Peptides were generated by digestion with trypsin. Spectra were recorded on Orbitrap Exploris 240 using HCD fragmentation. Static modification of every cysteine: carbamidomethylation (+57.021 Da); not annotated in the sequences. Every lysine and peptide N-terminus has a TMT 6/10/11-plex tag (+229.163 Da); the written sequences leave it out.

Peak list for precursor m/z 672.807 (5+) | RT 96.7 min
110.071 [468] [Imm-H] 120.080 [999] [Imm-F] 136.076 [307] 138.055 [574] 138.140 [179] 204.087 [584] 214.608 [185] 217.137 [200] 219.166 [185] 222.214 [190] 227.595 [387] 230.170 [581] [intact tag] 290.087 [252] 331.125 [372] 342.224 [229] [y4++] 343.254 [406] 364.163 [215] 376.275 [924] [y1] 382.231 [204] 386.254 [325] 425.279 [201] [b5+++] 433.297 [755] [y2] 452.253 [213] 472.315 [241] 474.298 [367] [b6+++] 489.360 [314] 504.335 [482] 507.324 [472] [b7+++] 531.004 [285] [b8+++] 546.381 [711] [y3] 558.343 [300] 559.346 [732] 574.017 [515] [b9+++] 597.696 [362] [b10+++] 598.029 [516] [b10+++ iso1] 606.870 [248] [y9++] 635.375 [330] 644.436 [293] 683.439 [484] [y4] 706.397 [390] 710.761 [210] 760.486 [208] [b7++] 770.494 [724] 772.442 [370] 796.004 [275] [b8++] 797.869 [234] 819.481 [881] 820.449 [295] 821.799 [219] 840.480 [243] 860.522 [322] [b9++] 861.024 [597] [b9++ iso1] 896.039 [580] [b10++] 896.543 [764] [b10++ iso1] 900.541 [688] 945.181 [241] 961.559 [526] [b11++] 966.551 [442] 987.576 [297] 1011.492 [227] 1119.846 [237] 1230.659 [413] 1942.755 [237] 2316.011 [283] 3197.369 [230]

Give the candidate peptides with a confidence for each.
KKQNSFVAEAMLLMATILHLGK (near certain)

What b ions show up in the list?
b5, b6, b7, b8, b9, b10 and b11.